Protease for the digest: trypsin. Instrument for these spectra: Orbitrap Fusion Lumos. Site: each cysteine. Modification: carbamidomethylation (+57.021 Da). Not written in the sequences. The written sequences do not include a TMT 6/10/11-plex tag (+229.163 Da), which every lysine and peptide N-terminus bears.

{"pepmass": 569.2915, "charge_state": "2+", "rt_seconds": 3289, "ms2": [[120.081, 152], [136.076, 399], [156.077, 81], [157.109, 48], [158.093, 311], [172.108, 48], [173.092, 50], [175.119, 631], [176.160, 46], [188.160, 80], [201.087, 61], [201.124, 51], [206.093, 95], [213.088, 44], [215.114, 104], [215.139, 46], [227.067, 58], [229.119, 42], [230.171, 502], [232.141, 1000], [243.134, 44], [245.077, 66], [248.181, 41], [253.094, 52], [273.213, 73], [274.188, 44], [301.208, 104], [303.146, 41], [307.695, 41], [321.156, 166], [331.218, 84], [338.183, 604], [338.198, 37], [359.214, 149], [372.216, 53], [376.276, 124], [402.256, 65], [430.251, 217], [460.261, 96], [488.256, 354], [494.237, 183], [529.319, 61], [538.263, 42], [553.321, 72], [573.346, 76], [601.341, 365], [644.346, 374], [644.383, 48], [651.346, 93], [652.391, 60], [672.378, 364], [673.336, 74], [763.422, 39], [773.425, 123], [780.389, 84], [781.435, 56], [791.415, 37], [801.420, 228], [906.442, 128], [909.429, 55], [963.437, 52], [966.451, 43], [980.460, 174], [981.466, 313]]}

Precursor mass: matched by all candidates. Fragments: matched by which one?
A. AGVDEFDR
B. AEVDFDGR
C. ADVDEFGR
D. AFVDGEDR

B
Tally of matched b and y ions: 2 for A, 9 for B, 4 for C and 2 for D.

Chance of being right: 99%
Matched peaks:
232.14: y2
175.12: y1
230.17: whole tag
644.35: b4
158.09: y1-NH3
430.25: b2
494.24: y4
120.08: immonium F
906.44: b6
301.21: b1
215.11: y2-NH3
273.21: a1
402.26: a2
529.32: b3
157.11: y1-H2O
763.42: a5
791.42: b5